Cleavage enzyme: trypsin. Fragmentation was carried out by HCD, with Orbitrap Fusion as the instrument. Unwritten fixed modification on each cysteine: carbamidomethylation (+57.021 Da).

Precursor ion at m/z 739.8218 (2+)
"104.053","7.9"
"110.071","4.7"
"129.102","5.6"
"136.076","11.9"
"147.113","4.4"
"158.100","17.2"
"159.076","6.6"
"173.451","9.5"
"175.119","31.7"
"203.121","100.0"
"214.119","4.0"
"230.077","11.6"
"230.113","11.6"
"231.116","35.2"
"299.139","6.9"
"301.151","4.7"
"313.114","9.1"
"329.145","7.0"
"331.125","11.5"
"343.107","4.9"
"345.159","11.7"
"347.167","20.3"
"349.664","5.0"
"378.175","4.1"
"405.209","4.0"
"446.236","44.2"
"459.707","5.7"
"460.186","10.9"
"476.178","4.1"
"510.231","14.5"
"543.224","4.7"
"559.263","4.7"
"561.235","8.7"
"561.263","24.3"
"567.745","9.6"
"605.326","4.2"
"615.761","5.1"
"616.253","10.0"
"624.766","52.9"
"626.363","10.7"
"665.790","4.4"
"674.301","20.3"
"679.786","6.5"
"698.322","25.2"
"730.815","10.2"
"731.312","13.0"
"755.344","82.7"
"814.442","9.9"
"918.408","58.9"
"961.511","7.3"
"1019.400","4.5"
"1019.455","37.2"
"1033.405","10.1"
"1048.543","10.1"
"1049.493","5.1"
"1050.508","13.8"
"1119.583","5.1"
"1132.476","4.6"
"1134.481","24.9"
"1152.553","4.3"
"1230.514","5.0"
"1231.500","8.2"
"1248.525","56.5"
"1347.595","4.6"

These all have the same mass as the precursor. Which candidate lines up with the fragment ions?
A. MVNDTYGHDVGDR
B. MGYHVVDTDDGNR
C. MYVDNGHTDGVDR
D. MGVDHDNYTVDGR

A
Matched b and y fragment ions: 24 for A, 3 for B, 7 for C and 7 for D.

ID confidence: 0.99
Interpreted peaks: y1 +R (175.119), y3 +GD (347.167), y4 +V (446.236), y5 +D (561.263), y6 +H (698.322), y6²⁺ (349.664), y7 +G (755.344), y7²⁺ (378.175), y8 +Y (918.408), y8²⁺ (459.707), y9 +T (1019.455), y9²⁺ (510.231), y10 +D (1134.481), y10²⁺ (567.745), y11 +N (1248.525), y11²⁺ (624.766), y12 +V (1347.595), y12²⁺ (674.301), b2 +MV (231.116), b3 +N (345.159), b4 +D (460.186), b5 +T (561.235), b9 (1033.405), b10 +V (1132.476), y11-H2O (1230.514), y11-NH3 (1231.500), y11-H2O²⁺ (615.761), y11-NH3²⁺ (616.253), y12-NH3²⁺ (665.790), b5-H2O (543.224), a2 (203.121), precursor-H2O²⁺ (730.815), precursor-NH3²⁺ (731.312), VN internal (214.119), ND internal (230.077), NDT-H2O internal (313.114), VND internal (329.145), NDT internal (331.125), Imm-M (104.053), Imm-H (110.071), Imm-Y (136.076)